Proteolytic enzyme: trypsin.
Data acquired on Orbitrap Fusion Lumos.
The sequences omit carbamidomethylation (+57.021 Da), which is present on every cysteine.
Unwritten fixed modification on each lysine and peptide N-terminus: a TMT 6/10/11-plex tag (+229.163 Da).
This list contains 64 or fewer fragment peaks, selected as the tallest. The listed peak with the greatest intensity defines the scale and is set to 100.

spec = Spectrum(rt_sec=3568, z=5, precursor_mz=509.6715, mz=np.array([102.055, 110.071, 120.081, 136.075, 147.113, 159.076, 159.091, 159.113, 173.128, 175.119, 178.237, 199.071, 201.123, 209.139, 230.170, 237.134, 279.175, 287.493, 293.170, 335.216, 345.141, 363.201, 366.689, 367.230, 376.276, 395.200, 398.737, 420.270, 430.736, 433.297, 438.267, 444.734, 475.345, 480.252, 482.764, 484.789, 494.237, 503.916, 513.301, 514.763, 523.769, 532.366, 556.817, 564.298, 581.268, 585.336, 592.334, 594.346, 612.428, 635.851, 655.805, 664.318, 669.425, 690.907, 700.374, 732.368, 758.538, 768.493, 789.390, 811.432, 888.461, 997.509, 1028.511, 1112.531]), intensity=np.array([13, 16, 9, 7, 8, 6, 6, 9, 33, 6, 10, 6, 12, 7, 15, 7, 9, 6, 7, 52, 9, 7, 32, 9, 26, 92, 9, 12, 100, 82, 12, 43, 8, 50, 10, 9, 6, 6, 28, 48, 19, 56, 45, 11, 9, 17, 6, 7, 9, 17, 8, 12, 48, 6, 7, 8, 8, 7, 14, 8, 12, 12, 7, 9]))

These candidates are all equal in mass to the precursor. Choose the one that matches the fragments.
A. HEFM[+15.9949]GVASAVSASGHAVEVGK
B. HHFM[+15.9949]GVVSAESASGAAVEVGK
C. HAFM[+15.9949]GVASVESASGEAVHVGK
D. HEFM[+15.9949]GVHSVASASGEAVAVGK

Answer: C (HAFM[+15.9949]GVASVESASGEAVHVGK). Totals of matched b and y ions: 9 for A, 4 for B, 25 for C and 4 for D.

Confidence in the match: almost certain
Fragment matches:
mz,ion
102.055,imm E
110.071,imm H
120.081,imm F
159.076,internal AS
209.139,internal VH-28
230.170,whole tag
237.134,internal VH
293.170,b3^2
335.216,y4^2
345.141,internal ASGE
366.689,b4^2
367.230,b1
376.276,y1
395.200,b5^2
420.270,y6^2
433.297,y2
438.267,b2
444.734,b6^2
480.252,b7^2
484.789,y7^2
513.301,y8^2
514.763,b8-18^2
523.769,b8^2
532.366,y3
556.817,y9^2
564.298,b9-18^2
585.336,b3
592.334,y10^2
635.851,y11^2
669.425,y4
700.374,y12^2
732.368,b4
768.493,y5
789.390,b5
888.461,b6
1028.511,b8-18